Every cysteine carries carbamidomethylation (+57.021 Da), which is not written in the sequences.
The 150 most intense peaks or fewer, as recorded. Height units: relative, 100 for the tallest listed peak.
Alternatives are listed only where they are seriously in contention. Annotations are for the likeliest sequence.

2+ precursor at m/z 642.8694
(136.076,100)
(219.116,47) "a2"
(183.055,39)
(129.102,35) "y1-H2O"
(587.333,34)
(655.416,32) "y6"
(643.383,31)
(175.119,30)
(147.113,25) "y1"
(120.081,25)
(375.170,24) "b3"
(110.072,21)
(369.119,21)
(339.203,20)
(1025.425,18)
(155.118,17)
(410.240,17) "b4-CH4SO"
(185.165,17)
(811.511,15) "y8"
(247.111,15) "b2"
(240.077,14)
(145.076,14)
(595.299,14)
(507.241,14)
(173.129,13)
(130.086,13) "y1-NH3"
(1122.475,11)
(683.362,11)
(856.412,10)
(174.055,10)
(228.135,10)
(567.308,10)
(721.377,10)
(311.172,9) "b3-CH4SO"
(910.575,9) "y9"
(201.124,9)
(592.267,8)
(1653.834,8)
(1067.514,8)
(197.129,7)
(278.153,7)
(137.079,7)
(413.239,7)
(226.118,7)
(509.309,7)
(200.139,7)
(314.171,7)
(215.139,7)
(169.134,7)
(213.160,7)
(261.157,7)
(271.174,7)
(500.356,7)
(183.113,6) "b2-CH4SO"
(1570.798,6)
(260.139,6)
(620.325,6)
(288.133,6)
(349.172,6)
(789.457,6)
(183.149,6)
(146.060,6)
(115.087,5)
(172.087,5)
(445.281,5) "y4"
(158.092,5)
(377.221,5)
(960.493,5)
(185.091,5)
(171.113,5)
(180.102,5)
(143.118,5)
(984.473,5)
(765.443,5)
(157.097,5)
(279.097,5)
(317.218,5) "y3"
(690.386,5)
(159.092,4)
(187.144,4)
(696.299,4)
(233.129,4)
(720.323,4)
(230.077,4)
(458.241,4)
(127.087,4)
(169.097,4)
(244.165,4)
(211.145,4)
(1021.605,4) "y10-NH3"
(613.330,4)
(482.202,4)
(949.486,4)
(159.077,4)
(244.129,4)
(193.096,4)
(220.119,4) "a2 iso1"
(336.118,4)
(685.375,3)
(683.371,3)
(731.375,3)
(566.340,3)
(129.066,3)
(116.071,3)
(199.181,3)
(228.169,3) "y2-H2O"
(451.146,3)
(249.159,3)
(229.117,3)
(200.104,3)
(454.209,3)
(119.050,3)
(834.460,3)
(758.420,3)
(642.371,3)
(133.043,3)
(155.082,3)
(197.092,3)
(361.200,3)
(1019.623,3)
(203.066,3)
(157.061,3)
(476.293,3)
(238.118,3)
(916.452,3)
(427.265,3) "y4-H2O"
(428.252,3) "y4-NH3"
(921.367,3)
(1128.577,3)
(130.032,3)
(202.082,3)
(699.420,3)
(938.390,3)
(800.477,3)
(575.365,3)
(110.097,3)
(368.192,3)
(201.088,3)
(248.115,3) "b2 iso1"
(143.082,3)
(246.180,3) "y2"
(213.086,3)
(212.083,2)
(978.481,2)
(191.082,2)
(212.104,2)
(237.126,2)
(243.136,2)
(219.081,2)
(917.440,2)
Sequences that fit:
- M[Oxidation]VQVGVPLQAVK (99%)
Modifications: oxidation on M1
Calculated mass: 1283.7271 Da
Precursor mass error: -2.3 ppm
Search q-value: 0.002
Measured neutral mass: 1283.724 Da
Residues whose order the peaks leave open: M1-V2, G5-V6, P7-L8

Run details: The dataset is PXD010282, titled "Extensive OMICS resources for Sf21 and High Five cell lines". Organisms in this study: Spodoptera frugiperda and Trichoplusia ni. Conditions of this sample: strain: Sf21; material: cells; extract: tryptic peptides, high pH reversed-phase prefractionated; method: MaxQuant Andromeda peak list, HCD FTMS. Protein cleavage by trypsin. Charge deconvolution was applied to those fragments whose charge was readable.